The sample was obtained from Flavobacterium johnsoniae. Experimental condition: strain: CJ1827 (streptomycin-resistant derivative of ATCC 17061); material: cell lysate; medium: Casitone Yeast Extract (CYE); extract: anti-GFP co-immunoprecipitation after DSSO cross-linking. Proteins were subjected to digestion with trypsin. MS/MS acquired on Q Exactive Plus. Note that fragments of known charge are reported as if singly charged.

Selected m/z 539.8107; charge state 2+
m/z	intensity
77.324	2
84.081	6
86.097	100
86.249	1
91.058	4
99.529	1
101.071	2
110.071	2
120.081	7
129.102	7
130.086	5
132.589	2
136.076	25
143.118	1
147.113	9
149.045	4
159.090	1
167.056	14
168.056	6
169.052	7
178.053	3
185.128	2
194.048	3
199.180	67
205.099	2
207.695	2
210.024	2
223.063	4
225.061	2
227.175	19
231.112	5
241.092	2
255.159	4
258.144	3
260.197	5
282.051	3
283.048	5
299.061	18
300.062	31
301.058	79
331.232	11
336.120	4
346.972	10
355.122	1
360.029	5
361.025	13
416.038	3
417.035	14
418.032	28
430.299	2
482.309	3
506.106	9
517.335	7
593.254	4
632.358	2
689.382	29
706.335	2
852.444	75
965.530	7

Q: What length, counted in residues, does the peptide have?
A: Residues: 10.

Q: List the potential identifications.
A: LLYGDSVALK 99%

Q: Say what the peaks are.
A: 86.097 -> immonium L/I, 852.444 -> y8, 199.180 -> a2, 689.382 -> y7, 136.076 -> immonium Y, 227.175 -> b2, 331.232 -> y3, 147.113 -> y1, 129.102 -> y1-H2O, 965.530 -> y9, 517.335 -> y5, 84.081 -> immonium K-NH3, 130.086 -> y1-NH3, 260.197 -> y2, 336.120 -> internal YGD, 258.144 -> internal SVA, 185.128 -> internal AL, 632.358 -> y6, 430.299 -> y4